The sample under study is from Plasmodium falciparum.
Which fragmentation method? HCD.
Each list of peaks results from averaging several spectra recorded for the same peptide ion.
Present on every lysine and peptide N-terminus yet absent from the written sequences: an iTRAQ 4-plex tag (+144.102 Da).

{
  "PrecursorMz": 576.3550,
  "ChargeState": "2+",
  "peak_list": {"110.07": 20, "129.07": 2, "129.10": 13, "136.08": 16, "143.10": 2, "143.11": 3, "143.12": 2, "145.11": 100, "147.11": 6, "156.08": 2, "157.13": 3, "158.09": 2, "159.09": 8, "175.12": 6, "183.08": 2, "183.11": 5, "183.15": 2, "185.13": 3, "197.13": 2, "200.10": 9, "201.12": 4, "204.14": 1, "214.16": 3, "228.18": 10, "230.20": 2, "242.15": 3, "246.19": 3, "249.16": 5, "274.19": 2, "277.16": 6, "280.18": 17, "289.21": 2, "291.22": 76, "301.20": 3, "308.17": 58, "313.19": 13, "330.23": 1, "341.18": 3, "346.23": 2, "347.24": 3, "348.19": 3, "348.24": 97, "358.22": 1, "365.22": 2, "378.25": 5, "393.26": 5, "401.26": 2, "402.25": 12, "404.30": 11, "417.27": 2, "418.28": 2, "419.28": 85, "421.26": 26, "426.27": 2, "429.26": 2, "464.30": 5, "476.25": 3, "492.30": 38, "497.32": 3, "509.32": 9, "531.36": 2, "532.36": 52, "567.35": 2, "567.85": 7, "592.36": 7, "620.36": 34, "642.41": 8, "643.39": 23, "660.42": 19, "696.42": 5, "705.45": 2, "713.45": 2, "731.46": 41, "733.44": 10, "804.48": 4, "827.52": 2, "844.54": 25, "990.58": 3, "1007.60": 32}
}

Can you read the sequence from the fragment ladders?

The precursor appears at m/z 576.3550 with charge 2+; its neutral mass is 1150.695 Da.

We read the y series from the C-terminus, starting from water plus a proton (19.018):
y1 291.22: +272.20 = K(+144.10)
y2 348.24: +57.02 = G
y3 419.28: +71.04 = A
y4 532.36: +113.08 = L/I
y5 660.42: +128.06 = Q
y6 731.46: +71.04 = A
y7 844.54: +113.08 = L/I
Whole peptide (MH+) minus the last y ion: 307.16 = Y with the terminal +144.10

b ions: N-terminus first, starting mass one proton (1.007):
b1 308.17: +307.16 = Y with the terminal +144.10
b2 421.26: +113.09 = L/I
b3 492.30: +71.04 = A
b4 620.36: +128.06 = Q
b5 733.44: +113.08 = L/I
b6 804.48: +71.04 = A
(MH+ - H2O) less the final b ion: 329.21 = possibly G + K(+144.10)

This spectrum was matched to YLAQLAGK, which has a computed mass of 1150.695 Da. The masses do not tell L from I, so that choice is not read from the ladders.

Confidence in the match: 0.99
Marked peaks: y1 at 291.22; y2 at 348.24; y3 at 419.28; y4 at 532.36; y5 at 660.42; y6 at 731.46; y7 at 844.54; b1 at 308.17; b2 at 421.26; b3 at 492.30; b4 at 620.36; b5 at 733.44; b6 at 804.48; y1-NH3 at 274.19; y2-H2O at 330.23; y3-H2O at 401.26; y3-NH3 at 402.25; y5-NH3 at 643.39; y7-NH3 at 827.52; a1 at 280.18; a2 at 393.26; a3 at 464.30; a4 at 592.36; a5 at 705.45; precursor-H2O++ at 567.35; precursor-NH3++ at 567.85; internal AG at 129.07; internal LA-CO at 157.13; internal LA at 185.13; internal AQ at 200.10; internal QL-CO at 214.16; internal QL at 242.15; internal LAQ at 313.19; internal LAQL at 426.27; imm. Y at 136.08; whole tag at 145.11